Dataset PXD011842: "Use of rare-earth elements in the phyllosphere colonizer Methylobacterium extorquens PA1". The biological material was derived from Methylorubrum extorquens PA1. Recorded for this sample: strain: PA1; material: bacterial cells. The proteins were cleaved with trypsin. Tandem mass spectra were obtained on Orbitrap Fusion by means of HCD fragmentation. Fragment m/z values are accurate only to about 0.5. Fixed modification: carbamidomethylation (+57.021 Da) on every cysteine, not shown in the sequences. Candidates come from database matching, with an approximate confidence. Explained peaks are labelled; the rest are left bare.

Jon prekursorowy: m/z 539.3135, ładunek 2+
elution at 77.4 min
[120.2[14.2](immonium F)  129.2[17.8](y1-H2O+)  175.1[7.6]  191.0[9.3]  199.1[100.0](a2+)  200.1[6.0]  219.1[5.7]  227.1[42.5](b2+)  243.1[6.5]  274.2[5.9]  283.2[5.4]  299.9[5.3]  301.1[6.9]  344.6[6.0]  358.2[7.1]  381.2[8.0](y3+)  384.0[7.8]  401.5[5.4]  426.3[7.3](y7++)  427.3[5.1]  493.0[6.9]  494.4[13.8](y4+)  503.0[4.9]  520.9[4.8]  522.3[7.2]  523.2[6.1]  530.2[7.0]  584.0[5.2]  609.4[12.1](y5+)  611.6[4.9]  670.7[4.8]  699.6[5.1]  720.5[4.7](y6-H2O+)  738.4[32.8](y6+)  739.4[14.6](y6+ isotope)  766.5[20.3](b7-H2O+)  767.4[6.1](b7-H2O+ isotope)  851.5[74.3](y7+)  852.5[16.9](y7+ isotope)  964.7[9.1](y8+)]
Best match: LLIEDLSFK, 99%
Molecular formula: C51H84N10O15 | Calculated monoisotopic mass: 1076.6118 Da | Explained intensity: 73% | Backbone bonds with an ion: 6 of 8 | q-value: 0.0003 | Organism: Methylorubrum extorquens